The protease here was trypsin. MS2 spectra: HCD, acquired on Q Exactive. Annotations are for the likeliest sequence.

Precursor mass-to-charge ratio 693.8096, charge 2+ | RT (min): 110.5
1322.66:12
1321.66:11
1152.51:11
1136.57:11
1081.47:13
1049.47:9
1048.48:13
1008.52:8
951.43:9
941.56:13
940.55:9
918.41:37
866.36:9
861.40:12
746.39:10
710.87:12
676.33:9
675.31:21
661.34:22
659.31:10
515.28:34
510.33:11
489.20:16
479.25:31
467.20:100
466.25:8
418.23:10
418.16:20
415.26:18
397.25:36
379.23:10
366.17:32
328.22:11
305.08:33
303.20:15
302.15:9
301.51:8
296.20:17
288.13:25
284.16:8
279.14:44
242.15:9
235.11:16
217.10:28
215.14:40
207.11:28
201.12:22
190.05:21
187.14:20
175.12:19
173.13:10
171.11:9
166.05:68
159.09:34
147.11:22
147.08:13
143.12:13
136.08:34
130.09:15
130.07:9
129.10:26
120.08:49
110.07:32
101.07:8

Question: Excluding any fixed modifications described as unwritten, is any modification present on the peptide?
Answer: Yes, carbamidomethylation on C7 and deamidation on N9.

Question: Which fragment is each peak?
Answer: 147.11: y1, 303.20: y3, 418.23: y4, 515.28: y5, 675.31: y6, 861.40: y7, 918.41: y8, 1081.47: y9, 1152.51: y10, 235.11: b2, 129.10: y1-H2O, 130.09: y1-NH3, 217.10: b2-H2O, 288.13: b3-H2O, 207.11: a2, 120.08: imm(F), 136.08: imm(Y), 159.09: imm(W)

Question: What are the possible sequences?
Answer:
- FSAYGWC[+57.0215]PN[+0.9840]GVK	99%

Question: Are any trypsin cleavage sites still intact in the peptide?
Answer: No.

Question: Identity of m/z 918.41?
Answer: m/z 918.41 represents y8, namely the last 8 residues (GWCPNGVK), charge 1+.

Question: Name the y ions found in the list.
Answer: y1, y3, y4, y5, y6, y7, y8, y9 and y10.

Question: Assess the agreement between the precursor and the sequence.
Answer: Calculated m/z: 693.8110; error: -2.0 ppm.